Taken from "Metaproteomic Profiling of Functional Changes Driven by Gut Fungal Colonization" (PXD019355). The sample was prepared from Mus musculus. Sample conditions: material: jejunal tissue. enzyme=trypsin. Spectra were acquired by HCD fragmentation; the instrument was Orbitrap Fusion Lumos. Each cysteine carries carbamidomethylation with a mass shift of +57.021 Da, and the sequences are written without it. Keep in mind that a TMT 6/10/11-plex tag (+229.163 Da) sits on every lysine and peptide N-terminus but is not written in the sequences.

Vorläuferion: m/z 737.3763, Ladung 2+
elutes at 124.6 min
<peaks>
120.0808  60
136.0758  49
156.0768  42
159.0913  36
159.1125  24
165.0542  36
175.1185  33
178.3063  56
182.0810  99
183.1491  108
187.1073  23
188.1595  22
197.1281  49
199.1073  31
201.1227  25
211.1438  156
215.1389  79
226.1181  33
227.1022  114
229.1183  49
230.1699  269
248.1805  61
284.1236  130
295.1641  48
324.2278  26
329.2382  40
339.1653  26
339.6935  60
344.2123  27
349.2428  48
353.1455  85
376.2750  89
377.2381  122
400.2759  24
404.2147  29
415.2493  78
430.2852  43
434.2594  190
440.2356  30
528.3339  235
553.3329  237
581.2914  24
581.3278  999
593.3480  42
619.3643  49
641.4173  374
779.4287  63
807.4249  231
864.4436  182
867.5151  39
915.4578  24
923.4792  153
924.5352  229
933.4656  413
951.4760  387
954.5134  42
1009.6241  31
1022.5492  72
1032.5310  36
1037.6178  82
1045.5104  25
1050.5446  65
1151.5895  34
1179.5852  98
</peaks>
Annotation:
182.0810 → y1
295.1641 → y2
377.2381 → b1
434.2594 → b2
581.3278 → b3
807.4249 → b5
864.4436 → b6
951.4760 → b7
1050.5446 → b8
1179.5852 → b9
933.4656 → b7-H2O
1032.5310 → b8-H2O
349.2428 → a1
553.3329 → a3
779.4287 → a5
923.4792 → a7
1022.5492 → a8
1151.5895 → a9
159.1125 → internal SV-CO
187.1073 → internal SV
199.1073 → internal PE-CO
201.1227 → internal VE-CO
227.1022 → internal PE
229.1183 → internal VE
284.1236 → internal PEG
120.0808 → imm. F
136.0758 → imm. Y
230.1699 → tag ion
Ranked matches:
#1 FGFPEGSVELY: 99%
PTMs: only the fixed ones
Calculated mass: 1472.7390 Da
Precursor error: -0.7 ppm
Share of listed intensity explained: 63%
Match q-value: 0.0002
Source protein: Small ribosomal subunit protein uS3 (Rps3, P62908)
Residues: 77-87
Taxon: Mus musculus
Neutral mass: 1472.738 Da
Order not fixed by the main ion series: P4-E5